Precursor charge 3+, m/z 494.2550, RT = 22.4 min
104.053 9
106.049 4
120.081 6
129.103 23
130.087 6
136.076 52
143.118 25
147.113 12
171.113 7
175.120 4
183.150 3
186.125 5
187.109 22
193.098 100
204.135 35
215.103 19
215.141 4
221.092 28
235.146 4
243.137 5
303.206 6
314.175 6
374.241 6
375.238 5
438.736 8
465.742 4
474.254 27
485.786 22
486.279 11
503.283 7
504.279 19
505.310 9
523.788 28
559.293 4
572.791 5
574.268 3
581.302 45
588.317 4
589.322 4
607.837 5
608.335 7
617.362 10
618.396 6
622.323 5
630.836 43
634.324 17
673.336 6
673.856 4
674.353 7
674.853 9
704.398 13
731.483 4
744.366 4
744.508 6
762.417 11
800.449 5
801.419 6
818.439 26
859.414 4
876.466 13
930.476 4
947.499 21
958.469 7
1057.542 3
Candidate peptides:
1. GYVDVANKMEAVGK: confident, 99%
PTMs: none
Intensity explained: 71%
Bond coverage: 12 of 13
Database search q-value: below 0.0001
Organism: Methanococcus maripaludis
Residues the ladder does not order: G1-Y2
Fragment ions:
104.053  M immonium
129.103  y1-H2O
130.087  y1-NH3
136.076  Y immonium
143.118  internal VA-CO
147.113  y1
171.113  internal VA
186.125  y2-H2O
187.109  y2-NH3
193.098  a2
204.135  y2
215.103  internal VD
221.092  b2
243.137  y5-H2O++
303.206  y3
374.241  y4
438.736  y8++
465.742  y9-NH3++
474.254  y9++
503.283  y5
523.788  y10++
572.791  y11-NH3++
581.302  y11++
622.323  y12-NH3++
630.836  y12++
634.324  y6
762.417  y7
876.466  y8
930.476  y9-NH3
947.499  y9

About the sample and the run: The study covers Nitratidesulfovibrio vulgaris str. Hildenborough and Methanococcus maripaludis S2. The peptides result from digestion with trypsin. Instrument: Orbitrap Exploris 480; fragmentation: HCD.